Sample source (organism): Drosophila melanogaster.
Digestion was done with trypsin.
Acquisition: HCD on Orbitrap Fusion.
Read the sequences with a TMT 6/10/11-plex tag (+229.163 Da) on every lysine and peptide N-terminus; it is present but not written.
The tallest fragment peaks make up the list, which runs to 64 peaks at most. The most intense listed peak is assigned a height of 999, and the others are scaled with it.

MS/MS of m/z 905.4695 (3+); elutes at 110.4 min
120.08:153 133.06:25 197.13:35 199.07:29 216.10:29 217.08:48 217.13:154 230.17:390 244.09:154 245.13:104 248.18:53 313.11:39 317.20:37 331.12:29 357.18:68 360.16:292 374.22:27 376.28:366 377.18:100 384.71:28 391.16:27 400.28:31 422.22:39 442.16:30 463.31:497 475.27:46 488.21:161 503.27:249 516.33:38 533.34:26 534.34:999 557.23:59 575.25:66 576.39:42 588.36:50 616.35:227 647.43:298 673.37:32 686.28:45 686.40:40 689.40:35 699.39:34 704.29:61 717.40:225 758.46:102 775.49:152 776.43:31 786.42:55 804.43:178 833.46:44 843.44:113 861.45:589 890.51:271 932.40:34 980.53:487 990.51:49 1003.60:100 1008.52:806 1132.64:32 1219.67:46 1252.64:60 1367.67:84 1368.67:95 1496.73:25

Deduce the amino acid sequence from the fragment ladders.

Precursor m/z = 905.4695, charge = 3+, neutral mass = 2713.387 Da.

y series, read from the C-terminus, starting from water plus a proton (19.018):
y1 376.28: +357.26 = K(+229.16)
y2 463.31: +87.03 = S
y3 534.34: +71.03 = A
y4 647.43: +113.09 = L/I
y5 775.49: +128.06 = Q
y6 890.51: +115.02 = D
y7 1003.60: +113.09 = L/I
y8 1132.64: +129.04 = E
y9 1219.67: +87.03 = S
From the last y ion to the whole peptide (MH+): 1494.72 = residues left unassigned

b series, reading in from the N-terminus, initial value a proton (1.007):
b1 317.20: +316.19 = S with the terminal +229.16
b2 374.22: +57.02 = G
b3 503.27: +129.05 = E
b4 616.35: +113.08 = L/I
b5 717.40: +101.05 = T
b6 804.43: +87.03 = S
b7 861.45: +57.02 = G
b8 1008.52: +147.07 = F
b10 1252.64: +244.12 = possibly F + P, or L/I + M (order not shown)
b11 1367.67: +115.03 = D

Given the precursor mass, the b ion at 1367.67 and the y ion at 1219.67 break bonds that are 128.06 apart: Q

So far the sequence reads SGELTSGF<gap 244.12>DQSELDQLASK, with masses in place of the unread parts. L = Leu or Ile.

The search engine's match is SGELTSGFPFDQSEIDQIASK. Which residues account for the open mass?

244.12 Da is PF, whose residues add up to 244.121.
Whole peptide: calculated 2713.385 Da, measured 2713.387.

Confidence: high, 99%
Ions assigned: {"120.08": "imm(F)", "199.07": "internal-SE-H2O", "216.10": "internal-QS", "217.08": "internal-SE", "217.13": "internal-FP-CO", "230.17": "intact tag", "244.09": "internal-DQ", "245.13": "internal-FP", "313.11": "internal-DQS-H2O", "317.20": "b1+", "331.12": "internal-DQS", "357.18": "internal-IDQ", "360.16": "internal-PFD", "374.22": "b2+", "376.28": "y1+", "391.16": "internal-FDQ", "463.31": "y2+", "475.27": "a3+", "488.21": "internal-PFDQ", "503.27": "b3+", "516.33": "y3-H2O+", "534.34": "y3+", "575.25": "internal-PFDQS", "588.36": "a4+", "616.35": "b4+", "647.43": "y4+", "689.40": "a5+", "699.39": "b5-H2O+", "704.29": "internal-PFDQSE", "717.40": "b5+", "758.46": "y5-NH3+", "775.49": "y5+", "776.43": "a6+", "786.42": "b6-H2O+", "804.43": "b6+", "833.46": "a7+", "843.44": "b7-H2O+", "861.45": "b7+", "890.51": "y6+", "980.53": "a8+", "990.51": "b8-H2O+", "1003.60": "y7+", "1008.52": "b8+", "1132.64": "y8+", "1219.67": "y9+", "1252.64": "b10+", "1367.67": "b11+", "1368.67": "b11+ isotope"}